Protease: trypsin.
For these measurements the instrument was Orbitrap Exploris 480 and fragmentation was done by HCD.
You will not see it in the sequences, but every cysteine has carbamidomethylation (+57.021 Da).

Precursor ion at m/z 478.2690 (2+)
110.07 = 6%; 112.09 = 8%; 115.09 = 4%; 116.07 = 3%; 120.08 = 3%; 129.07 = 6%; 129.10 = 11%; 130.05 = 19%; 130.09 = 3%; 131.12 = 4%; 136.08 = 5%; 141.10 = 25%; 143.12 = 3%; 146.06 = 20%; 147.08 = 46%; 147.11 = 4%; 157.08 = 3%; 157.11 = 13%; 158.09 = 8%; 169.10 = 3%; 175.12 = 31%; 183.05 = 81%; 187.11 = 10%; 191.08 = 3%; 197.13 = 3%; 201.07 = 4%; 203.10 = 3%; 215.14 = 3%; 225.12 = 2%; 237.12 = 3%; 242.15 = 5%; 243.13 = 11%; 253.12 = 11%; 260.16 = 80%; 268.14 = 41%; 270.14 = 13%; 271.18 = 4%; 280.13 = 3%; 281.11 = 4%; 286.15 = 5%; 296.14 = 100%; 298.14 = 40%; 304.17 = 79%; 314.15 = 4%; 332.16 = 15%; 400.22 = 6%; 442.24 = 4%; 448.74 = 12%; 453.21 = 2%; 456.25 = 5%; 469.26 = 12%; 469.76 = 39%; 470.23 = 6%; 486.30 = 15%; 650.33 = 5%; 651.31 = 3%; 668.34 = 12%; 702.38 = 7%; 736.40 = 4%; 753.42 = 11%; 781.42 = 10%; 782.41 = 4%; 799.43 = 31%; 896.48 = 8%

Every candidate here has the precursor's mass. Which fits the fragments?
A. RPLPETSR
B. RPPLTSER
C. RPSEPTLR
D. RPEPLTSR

Select C (RPSEPTLR). Number of matched b and y ions: 5 for A, 6 for B, 8 for C and 5 for D.

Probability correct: 0.99
Explained peaks: p-NH3^2 at 469.76 | y7 at 799.43 | y1 at 175.12 | y4 at 486.30 | y1-H2O at 157.11 | p-H2O^2 at 469.26 | b6 at 668.34 | a7 at 753.42 | b7 at 781.42 | y1-NH3 at 158.09 | imm(R-NH3) at 112.09 | y6 at 702.38 | b4 at 470.23 | y7^2 at 400.22 | b6-H2O at 650.33 | y2-NH3 at 271.18 | a4 at 442.24 | b6-NH3 at 651.31 | b4-NH3 at 453.21